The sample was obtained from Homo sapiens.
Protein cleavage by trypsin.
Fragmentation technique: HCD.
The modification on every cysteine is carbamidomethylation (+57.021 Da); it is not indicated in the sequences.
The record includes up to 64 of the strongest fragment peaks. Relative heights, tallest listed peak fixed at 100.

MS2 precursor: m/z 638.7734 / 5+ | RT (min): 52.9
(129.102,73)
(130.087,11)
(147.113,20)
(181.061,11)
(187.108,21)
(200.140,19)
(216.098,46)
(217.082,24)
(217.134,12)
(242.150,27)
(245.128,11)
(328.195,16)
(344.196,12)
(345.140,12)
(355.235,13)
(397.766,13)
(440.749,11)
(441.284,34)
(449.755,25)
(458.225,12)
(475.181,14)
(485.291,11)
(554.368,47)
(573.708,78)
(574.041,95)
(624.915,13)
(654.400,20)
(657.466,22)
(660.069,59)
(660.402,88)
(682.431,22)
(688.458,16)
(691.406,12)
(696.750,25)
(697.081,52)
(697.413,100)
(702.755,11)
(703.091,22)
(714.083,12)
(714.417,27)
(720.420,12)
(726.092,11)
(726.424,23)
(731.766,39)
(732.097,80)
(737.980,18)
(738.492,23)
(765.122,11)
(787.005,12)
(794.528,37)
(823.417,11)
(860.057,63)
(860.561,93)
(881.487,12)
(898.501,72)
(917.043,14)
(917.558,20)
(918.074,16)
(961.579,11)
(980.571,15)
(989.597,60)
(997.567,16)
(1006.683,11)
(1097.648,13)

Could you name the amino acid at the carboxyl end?
It is lysine (K).

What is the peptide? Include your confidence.
1. AKQLLQTDVSQGSDPFVKIQLVHGLKLVK | high, 99%

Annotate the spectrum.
{"147.113": "y1", "657.466": "y6", "794.528": "y7", "397.766": "y7 2+", "1006.683": "y9", "688.458": "y12 2+", "860.057": "y15 2+", "573.708": "y15 3+", "989.597": "y18 2+", "660.069": "y18 3+", "702.755": "y19 3+", "731.766": "y20 3+", "200.140": "b2", "328.195": "b3", "441.284": "b4", "554.368": "b5", "682.431": "b6", "898.501": "b8", "449.755": "b8 2+", "997.567": "b9", "129.102": "y1-H2O", "130.087": "y1-NH3", "440.749": "b8-H2O 2+", "344.196": "internal-PFV", "345.140": "internal-QTD", "355.235": "internal-QLL", "458.225": "internal-LQTD", "574.041": "y15 3+ iso1", "660.402": "y18 3+ iso1", "703.091": "y19 3+ iso1", "732.097": "y20 3+ iso1", "860.561": "y15 2+ iso1"}

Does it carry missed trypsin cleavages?
Missed cleavage count: 3; located after K2, K18 and K26.

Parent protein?
Synaptotagmin-17 (SYT17, Q9BSW7), residues 345 to 373.